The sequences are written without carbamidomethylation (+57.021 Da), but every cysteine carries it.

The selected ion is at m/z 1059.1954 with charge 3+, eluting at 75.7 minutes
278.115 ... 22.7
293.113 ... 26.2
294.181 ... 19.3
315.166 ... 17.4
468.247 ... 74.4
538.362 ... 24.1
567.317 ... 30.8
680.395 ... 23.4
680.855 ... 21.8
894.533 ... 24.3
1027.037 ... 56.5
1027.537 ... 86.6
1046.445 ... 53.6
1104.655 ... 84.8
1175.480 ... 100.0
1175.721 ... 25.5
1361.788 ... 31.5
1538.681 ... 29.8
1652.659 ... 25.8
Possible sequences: {"DFADRFMYEYSINYGQAPLTLLVGYTK": "90%"}
PTMs: none | Elemental formula: C148H215N33O43S | Share of listed intensity explained: 69% | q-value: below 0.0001 | Taxon: Bos taurus | Order not fixed by the main ion series: D1-Y8, Y10-I12, N13-Q16, P18-L19, T20-L21, G24-K27
Peak assignments: 1175.480 [b9]; 1104.655 [y10]; 468.247 [y4]; 1046.445 [b8]; 567.317 [y5]; 1538.681 [b12]; 293.113 [internal YE]; 1175.721 [y11]; 894.533 [y8]; 538.362 [internal PLTLL]; 680.395 [y6]; 278.115 [internal NY]; 315.166 [internal SIN]

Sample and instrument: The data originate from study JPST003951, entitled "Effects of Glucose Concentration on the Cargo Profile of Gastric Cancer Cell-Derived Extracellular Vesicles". Species of origin: Mus musculus. Sample details: strain: GAN-KP gastric cancer cells; material: extracellular vesicles from conditioned medium. Digestion of the proteins employed trypsin. Instrument: Q Exactive.